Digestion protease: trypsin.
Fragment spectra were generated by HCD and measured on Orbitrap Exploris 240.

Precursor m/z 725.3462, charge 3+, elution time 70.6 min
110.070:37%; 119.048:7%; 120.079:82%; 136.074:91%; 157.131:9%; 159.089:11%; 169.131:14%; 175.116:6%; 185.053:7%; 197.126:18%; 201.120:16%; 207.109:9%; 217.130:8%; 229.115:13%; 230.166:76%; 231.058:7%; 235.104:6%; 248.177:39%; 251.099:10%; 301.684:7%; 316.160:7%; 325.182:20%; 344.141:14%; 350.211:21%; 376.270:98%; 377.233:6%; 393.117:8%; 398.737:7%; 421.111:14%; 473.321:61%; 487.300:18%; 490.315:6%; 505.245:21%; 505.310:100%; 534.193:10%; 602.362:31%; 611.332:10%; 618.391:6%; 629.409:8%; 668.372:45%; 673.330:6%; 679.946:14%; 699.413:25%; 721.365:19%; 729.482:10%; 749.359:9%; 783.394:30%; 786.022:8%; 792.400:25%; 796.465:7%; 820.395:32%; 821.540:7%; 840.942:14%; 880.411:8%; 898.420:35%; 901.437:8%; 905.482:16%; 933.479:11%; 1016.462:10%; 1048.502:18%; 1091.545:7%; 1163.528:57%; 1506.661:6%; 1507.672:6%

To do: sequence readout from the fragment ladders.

The neutral mass of the precursor (m/z 725.3462, 3+) is 2173.017 Da.

y series from the C-terminal end, starting value H2O + H+ (19.018):
y1 376.270: +357.252 = K(+229.16)
y2 505.310: +129.040 = E
y3 668.372: +163.062 = Y
y4 783.394: +115.022 = D
y5 898.420: +115.026 = D
Going from the last y ion to the whole peptide (MH+): 1275.60 = a gap, left open

b ladder (N-terminus first), start = proton (1.007):
b2 235.104: +234.097 = a gap that could be A + Y, or F + S, or H + P
b4 505.245: +270.141 = a gap that could be N + R
b6 749.359: +244.114 = a gap that could be F + P, or L/I + M
b7 820.395: +71.036 = A
b8 933.479: +113.084 = L/I
b9 1048.502: +115.023 = D
b10 1163.528: +115.026 = D
b(n) 1506.661: +343.133 = a gap, left open
Last b ion to whole peptide (MH+, less water): 649.35 = a gap, left open

Given the precursor mass, the b ion at 1163.528 and the y ion at 898.420 break bonds that are 113.08 apart: L/I

From these steps alone: [234.097][270.141][244.114]ALDDLDDYEK[+229.1629]. L is written for L/I.

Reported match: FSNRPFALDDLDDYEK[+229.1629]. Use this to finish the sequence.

FS weighs 234.100, for the gap of 234.097.
NR weighs 270.144, for the gap of 270.141.
PF weighs 244.121, for the gap of 244.114.
Calculated mass 2173.053 Da; observed 2173.017 Da.

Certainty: 0.99
What each peak is:
F immonium: 120.079
Y immonium: 136.074
LD-CO internal: 201.120
a2: 207.109
LD internal: 229.115
tag ion: 230.166
DD internal: 231.058
b2: 235.104
PFA internal: 316.160
LDD internal: 344.141
y1: 376.270
y2-H2O: 487.300
b4: 505.245
y2: 505.310
y3: 668.372
a6: 721.365
b6: 749.359
y4: 783.394
a7: 792.400
b7: 820.395
y5-H2O: 880.411
y5: 898.420
a8: 905.482
b8: 933.479
b9: 1048.502
b10: 1163.528
b13: 1506.661
b13 13C: 1507.672